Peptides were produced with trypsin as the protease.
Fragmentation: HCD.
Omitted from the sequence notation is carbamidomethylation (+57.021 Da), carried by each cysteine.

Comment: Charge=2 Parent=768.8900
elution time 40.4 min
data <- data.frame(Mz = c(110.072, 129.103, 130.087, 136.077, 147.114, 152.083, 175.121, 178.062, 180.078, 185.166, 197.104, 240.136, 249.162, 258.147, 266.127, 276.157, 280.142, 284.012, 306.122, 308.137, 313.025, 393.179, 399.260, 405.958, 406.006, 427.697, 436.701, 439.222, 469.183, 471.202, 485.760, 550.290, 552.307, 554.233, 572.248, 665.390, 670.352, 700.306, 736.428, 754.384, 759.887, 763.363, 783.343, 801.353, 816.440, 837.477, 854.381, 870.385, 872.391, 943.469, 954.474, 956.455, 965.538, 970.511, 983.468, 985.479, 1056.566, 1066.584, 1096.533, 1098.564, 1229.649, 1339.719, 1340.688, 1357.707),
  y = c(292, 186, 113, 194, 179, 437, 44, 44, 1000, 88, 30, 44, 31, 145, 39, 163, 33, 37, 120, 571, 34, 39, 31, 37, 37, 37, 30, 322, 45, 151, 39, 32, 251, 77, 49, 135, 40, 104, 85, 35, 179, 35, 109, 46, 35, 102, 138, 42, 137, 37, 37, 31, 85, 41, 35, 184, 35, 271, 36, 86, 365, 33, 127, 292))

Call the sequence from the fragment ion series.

From precursor m/z 768.8900 and charge 2+, the neutral mass comes to 1535.765 Da.

Beginning at water plus a proton (19.018), read the y ions from the C-terminus:
y1 147.114: +128.096 = K
y2 276.157: +129.043 = E
y3 439.222: +163.065 = Y
y4 552.307: +113.085 = L/I
y5 665.390: +113.083 = L/I
y6 736.428: +71.038 = A
y7 837.477: +101.049 = T
y8 965.538: +128.061 = Q
y9 1066.584: +101.046 = T
y10 1229.649: +163.065 = Y
y11 1357.707: +128.058 = Q
From the final y ion to the full peptide (MH+): 179.07 = H with the terminal +42.01

From the N-terminus, the b series, with one proton (1.007) as its origin:
b1 180.078: +179.071 = H with the terminal +42.01
b2 308.137: +128.059 = Q
b3 471.202: +163.065 = Y
b4 572.248: +101.046 = T
b5 700.306: +128.058 = Q
b6 801.353: +101.047 = T
b7 872.391: +71.038 = A
b8 985.479: +113.088 = L/I
b9 1098.564: +113.085 = L/I
Whole peptide (MH+, less water) minus the last b ion: 420.20 = an unread stretch

The peptide comes out as (+42.01)-HQYTQTAILYEK, calculated mass 1535.762 Da. The mass differences alone cannot distinguish L from I.

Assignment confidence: high, 90%
Ions assigned: 110.072 immonium H; 129.103 y1-H2O+; 130.087 y1-NH3+; 136.077 immonium Y; 147.114 y1+; 152.083 a1+; 180.078 b1+; 258.147 y2-H2O+; 276.157 y2+; 280.142 a2+; 308.137 b2+; 393.179 internal QYT; 399.260 internal TAIL; 427.697 b7-H2O++; 436.701 b7++; 439.222 y3+; 471.202 b3+; 552.307 y4+; 554.233 b4-H2O+; 572.248 b4+; 665.390 y5+; 670.352 y11-H2O++; 700.306 b5+; 736.428 y6+; 759.887 prec-H2O++; 783.343 b6-H2O+; 801.353 b6+; 837.477 y7+; 854.381 b7-H2O+; 872.391 b7+; 965.538 y8+; 985.479 b8+; 1066.584 y9+; 1098.564 b9+; 1229.649 y10+; 1340.688 y11-NH3+; 1357.707 y11+